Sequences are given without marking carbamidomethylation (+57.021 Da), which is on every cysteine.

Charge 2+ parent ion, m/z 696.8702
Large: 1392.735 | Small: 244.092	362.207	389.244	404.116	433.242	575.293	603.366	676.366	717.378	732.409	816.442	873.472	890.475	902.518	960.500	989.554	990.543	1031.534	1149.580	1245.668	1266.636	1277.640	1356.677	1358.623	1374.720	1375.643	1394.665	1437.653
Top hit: FK[+86.0368]ASGVEGADVVK
Match confidence: probable
Modified residues: hydroxyisobutyrylation on K2 | Formula: C62H101N15O21 | Calculated mass: 1391.7296 Da | Share of listed intensity explained: 72% | Bonds covered: 6 of 12 | From protein: Hexokinase-1 (Hk1, P17710) | Organism: Mus musculus | Observed mass: 1391.726 Da
Fragment matches: 1392.735 precursor | 1031.534 y11 | 960.500 y10 | 362.207 b2 | 717.378 y7 | 433.242 b3 | 873.472 y9 | 1245.668 y12 | 244.092 int(GAD) | 676.366 b6 | 816.442 y8

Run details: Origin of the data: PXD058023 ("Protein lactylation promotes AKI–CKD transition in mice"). Source organism: Mus musculus. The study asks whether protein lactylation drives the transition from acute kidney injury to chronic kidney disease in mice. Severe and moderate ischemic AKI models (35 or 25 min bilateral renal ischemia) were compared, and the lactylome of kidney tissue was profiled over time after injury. The sample: material: kidney. The proteins had been digested by trypsin. Data were collected on timsTOF Pro. Where isotope peaks gave a fragment's charge, it was converted to its singly charged m/z.